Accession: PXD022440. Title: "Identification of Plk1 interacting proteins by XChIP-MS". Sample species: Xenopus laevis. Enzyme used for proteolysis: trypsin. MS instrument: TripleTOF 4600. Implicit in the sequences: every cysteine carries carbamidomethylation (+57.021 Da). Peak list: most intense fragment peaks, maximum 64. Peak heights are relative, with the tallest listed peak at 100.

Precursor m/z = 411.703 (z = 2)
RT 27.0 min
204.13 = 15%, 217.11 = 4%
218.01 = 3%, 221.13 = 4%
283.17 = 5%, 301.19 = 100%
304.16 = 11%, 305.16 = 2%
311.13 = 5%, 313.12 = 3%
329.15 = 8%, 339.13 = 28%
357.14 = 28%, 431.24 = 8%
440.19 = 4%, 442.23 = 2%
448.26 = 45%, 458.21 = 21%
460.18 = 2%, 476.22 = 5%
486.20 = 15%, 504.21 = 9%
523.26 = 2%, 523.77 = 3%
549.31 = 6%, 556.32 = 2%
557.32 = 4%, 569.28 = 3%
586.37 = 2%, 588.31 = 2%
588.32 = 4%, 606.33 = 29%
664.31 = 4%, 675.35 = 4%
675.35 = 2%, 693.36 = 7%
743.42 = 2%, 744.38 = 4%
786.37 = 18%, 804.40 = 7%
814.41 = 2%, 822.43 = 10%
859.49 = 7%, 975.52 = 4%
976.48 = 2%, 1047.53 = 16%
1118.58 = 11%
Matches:
- ESGTFPGK (99%)
PTMs: none | Molecular formula: C36H55N9O13 | Backbone bonds with an ion: 6 of 7 | Residues whose order the peaks leave open: G7-K8
Labelled peaks: 204.13 y2; 301.19 y3; 448.26 y4; 549.31 y5; 606.33 y6; 693.36 y7; 588.31 y6-18; 675.35 y7-18; 357.14 b4-18; 504.21 b5-18